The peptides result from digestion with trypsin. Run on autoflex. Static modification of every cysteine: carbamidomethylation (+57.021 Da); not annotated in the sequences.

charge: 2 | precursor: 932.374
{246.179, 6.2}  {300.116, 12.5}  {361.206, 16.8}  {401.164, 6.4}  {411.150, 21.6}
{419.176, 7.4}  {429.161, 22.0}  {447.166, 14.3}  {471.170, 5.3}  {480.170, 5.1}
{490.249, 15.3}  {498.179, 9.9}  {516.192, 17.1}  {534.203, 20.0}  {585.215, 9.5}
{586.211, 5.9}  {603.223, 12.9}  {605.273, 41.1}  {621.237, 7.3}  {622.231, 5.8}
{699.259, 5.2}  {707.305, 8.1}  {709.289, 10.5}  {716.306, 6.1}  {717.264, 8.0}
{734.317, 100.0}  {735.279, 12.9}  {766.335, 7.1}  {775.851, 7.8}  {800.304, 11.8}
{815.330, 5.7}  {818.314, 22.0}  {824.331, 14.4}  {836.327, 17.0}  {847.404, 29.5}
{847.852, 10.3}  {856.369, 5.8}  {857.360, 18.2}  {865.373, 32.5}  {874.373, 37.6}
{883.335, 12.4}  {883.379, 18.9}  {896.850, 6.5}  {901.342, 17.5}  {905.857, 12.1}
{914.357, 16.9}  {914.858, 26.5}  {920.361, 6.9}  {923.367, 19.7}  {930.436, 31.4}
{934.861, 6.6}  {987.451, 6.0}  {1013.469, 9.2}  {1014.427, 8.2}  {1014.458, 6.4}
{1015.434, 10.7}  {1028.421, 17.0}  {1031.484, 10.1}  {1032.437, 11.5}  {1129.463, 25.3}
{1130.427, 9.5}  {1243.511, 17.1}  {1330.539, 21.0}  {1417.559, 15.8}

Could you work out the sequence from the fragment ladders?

Precursor neutral mass is 1862.733 Da (m/z 932.374, charge state 2+).

y ions, from the C-terminus, starting at water plus a proton (19.018):
y2 246.179: +227.161 = a mass that would fit K + V
y3 361.206: +115.027 = D
y4 490.249: +129.043 = E
y5 605.273: +115.024 = D
y6 734.317: +129.044 = E
y7 847.404: +113.087 = L/I
y8 1028.421: +181.017 = T(+79.97)
y9 1129.463: +101.042 = T
y10 1243.511: +114.048 = N
y11 1330.539: +87.028 = S
y12 1417.559: +87.020 = S
Last y -> MH+ (whole peptide): 446.18 = an unresolved gap

Start at 1.007 (a proton) and follow the b series from the N-terminus:
b ion 447.166: +446.159 = an unresolved gap
b ion 534.203: +87.037 = S
b ion 621.237: +87.034 = S
b ion 735.279: +114.042 = N
b ion 836.327: +101.048 = T
b ion 1130.427: +294.100 = a mass that would fit F + M(+15.99), or M + Y

Sequence with mass gaps: (446.159 Da)SSNTT(+79.97)LEDED(227.161 Da). Leu and Ile weigh the same, so both are written L.

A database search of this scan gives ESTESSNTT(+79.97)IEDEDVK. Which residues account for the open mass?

The gap of 446.159 is ESTE, calculated 446.165.
The gap of 227.161 is VK, calculated 227.163.
The peptide's calculated mass is 1862.731 Da.

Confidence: 0.95
Fragment ions: y(2) 246.179, y(3) 361.206, y(4) 490.249, y(5) 605.273, y(6) 734.317, y(7) 847.404, y(8) 1028.421, y(9) 1129.463, y(10) 1243.511, y(11) 1330.539, y(12) 1417.559, y(12)++ 709.289, y(14)++ 824.331, b(4) 447.166, b(5) 534.203, b(6) 621.237, b(7) 735.279, b(8) 836.327, b(10) 1130.427, y(6)-H2O 716.306, y(8)-H3PO4 930.436, y(9)-H3PO4 1031.484, y(14)-H2O++ 815.330, b(3)-H2O 300.116, b(4)-H2O 429.161, b(5)-H2O 516.192, b(6)-H2O 603.223, b(7)-H2O 717.264, b(8)-H2O 818.314, b(10)-H3PO4 1032.437, a(4) 419.176, parent-H3PO4++ 883.379, parent-H2O++ 923.367